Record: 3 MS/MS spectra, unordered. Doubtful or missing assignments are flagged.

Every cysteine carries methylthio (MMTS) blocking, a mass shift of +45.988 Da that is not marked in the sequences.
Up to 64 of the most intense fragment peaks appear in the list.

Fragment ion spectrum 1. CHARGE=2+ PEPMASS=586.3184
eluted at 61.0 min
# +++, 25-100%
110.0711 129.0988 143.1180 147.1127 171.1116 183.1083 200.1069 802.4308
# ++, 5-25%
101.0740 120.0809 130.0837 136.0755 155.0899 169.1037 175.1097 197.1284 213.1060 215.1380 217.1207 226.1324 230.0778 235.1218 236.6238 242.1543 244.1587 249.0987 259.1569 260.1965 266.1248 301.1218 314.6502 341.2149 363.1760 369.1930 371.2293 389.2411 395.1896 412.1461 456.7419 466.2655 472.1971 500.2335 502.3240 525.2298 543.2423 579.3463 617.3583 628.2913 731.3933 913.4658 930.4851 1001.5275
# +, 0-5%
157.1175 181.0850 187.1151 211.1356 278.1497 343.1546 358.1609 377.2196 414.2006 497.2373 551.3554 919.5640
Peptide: GIAQANDIEIK
Chance of being right: 50%
Other possibilities: GLAQANDIEIK, 50%
Mass alone cannot separate the I and L versions.
Measured neutral mass: 1170.622 Da
Peak labels, taking the likeliest candidate:
143.1180 → a2
171.1116 → b2
802.4308 → y7
147.1127 → y1
1001.5275 → y9
130.0837 → y1-NH3
260.1965 → y2
731.3933 → y6
913.4658 → y8-NH3
371.2293 → y3-H2O
389.2411 → y3
502.3240 → y4
456.7419 → y8-H2O(2+)
930.4851 → y8
230.0778 → int. ND
358.1609 → int. DIE
414.2006 → int. ANDI

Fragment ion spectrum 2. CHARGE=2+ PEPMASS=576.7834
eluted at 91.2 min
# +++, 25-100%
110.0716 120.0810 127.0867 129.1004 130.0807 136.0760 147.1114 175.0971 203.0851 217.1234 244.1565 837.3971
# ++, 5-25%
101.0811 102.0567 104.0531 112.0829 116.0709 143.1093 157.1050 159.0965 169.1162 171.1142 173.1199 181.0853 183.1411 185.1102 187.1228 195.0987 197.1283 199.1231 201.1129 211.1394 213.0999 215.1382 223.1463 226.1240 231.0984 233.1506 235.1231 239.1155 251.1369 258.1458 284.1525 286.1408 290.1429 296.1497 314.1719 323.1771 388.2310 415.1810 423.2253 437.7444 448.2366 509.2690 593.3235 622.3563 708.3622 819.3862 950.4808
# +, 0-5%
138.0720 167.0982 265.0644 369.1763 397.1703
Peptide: AMIEDGLFEK
Chance of being right: 99%
Other possibilities: nothing close
Modifications: none
Formula: C51H81N11O17S
Matched intensity: 32%
Measured neutral mass: 1151.552 Da
Peak labels:
129.1004 → y1-H2O
120.0810 → immonium F
147.1114 → y1
203.0851 → b2
837.3971 → y7
950.4808 → y8
423.2253 → y3
593.3235 → y5
708.3622 → y6
258.1458 → y2-H2O
104.0531 → immonium M
819.3862 → y7-H2O
286.1408 → int. DGL
415.1810 → int. IEDG

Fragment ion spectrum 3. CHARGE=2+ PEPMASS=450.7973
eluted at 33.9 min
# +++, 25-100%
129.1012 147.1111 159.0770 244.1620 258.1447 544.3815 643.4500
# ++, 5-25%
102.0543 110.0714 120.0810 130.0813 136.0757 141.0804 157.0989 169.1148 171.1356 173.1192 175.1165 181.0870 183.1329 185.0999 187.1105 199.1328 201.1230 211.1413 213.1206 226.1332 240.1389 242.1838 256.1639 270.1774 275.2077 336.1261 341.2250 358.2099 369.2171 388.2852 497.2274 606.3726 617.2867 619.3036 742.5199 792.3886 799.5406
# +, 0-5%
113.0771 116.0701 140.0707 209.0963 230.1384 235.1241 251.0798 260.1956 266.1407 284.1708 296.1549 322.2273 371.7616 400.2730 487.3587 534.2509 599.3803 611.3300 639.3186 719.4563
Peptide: TGVVGVLKK
Chance of being right: 99%
Other possibilities: nothing close
Modifications: none
Formula: C41H77N11O11
Matched intensity: 48%
Measured neutral mass: 899.580 Da
Peak labels:
129.1012 → y1-H2O
643.4500 → y6
544.3815 → y5
159.0770 → b2
258.1447 → b3
147.1111 → y1
275.2077 → y2
256.1639 → int. GVV
388.2852 → y3
799.5406 → y8
742.5199 → y7
240.1389 → b3-H2O
400.2730 → y8(2+)
322.2273 → y6(2+)
487.3587 → y4
371.7616 → y7(2+)

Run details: This one is from Campylobacter jejuni subsp. jejuni 81116. Conditions of this sample: strain: 81116; genome: CP000814; material: cells; extract: periplasmic proteins (osmotic shock, TCA precipitation); medium: BHI with 5% fetal bovine serum; time: 16-18 h; setting: microaerobic, 37 °C. Cleavage enzyme: trypsin. Mass spectrometer: Q Exactive.